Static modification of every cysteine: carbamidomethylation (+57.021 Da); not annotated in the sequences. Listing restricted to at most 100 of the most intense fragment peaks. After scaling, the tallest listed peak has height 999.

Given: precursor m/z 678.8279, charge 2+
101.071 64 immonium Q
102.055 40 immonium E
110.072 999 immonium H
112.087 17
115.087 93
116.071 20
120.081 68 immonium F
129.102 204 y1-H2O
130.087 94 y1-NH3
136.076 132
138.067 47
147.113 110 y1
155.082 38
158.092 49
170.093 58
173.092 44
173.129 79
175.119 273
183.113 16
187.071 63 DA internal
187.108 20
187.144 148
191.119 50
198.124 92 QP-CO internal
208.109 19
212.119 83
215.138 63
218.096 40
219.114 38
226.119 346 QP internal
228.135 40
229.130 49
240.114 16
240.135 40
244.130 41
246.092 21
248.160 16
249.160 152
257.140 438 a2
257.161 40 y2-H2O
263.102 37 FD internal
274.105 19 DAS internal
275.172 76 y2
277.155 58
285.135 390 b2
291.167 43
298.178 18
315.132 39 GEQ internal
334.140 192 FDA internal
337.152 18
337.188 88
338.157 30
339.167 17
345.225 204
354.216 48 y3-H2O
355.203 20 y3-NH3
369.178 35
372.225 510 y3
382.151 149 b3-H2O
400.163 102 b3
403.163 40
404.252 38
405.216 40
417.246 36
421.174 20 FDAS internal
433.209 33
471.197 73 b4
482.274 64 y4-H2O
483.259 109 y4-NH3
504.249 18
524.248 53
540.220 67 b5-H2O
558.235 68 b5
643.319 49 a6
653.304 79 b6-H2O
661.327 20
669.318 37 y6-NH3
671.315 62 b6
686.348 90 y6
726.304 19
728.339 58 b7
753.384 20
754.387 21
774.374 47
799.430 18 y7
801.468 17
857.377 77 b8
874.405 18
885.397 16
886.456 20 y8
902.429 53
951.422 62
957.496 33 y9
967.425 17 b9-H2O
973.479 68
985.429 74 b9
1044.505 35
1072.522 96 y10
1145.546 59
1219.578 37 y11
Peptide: HFDASIGEQPQK 0.99
Mods: none
Explained intensity: 64%
Bond coverage: 11 of 11
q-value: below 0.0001
Protein match: Glycerol-3-phosphate dehydrogenase [NAD(+)] (NCU00742, Q7SED6)
Position in protein: 185-196

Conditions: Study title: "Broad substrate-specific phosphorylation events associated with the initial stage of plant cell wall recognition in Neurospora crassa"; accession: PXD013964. The specimen is from Neurospora crassa. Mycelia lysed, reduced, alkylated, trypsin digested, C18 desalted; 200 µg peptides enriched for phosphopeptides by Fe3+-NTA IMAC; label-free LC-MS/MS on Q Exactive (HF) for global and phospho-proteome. Sample details: strain: FGSC 2489; genotype: wild type; medium: Vogel's salts, pre-grown on 2% sucrose; treatment: D-galacturonic acid + L-rhamnose; dose: 1 mM each; time: 2 minute. Protease: trypsin.